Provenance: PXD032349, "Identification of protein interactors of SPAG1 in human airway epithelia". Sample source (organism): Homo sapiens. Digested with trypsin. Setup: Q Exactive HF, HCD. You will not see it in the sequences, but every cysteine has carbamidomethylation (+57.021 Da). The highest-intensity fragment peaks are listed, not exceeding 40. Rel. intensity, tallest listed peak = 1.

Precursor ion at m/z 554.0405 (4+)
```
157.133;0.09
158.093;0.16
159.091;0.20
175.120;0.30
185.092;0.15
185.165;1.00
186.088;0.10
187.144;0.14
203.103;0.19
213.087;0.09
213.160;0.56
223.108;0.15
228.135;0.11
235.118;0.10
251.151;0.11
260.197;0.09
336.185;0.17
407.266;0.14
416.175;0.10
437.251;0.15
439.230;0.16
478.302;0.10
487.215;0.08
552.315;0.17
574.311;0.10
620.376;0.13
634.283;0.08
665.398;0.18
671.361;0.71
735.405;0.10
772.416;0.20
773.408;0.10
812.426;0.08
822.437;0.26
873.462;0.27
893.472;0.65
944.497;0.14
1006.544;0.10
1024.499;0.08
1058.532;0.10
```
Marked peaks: y1 +R = 175.120; y3 +YV = 437.251; y4 +H = 574.311; y5 +P = 671.361; y5(2+) = 336.185; y6 +T = 772.416; y7 +T = 873.462; y8 +A = 944.497; y9 +N = 1058.532; b4 = 439.230; b5 +L = 552.315; b6 +L = 665.398; b7 +M[+15.9949] = 812.426; y1-NH3 = 158.093
ID: TSLHLLM[+15.9949]ETLNATTPHYVR (0.99)
Chemical formula: C97H157N27O30S | Theoretical neutral mass: 2212.1310 Da | Matched intensity: 37% | Cleavages seen: 12 of 18 | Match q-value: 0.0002 | Protein match: Unconventional myosin-Vb (MYO5B, Q9ULV0) | Position in protein: 638-656 | Species: Homo sapiens | Measured neutral mass: 2212.133 Da
Likely also present: VLASDAAAFLK (2+), giving b2 = 213.160; y2 = 260.197; y3 = 407.266; y4 = 478.302; y6 = 620.376; y7 = 735.405; y8 = 822.437; y9 = 893.472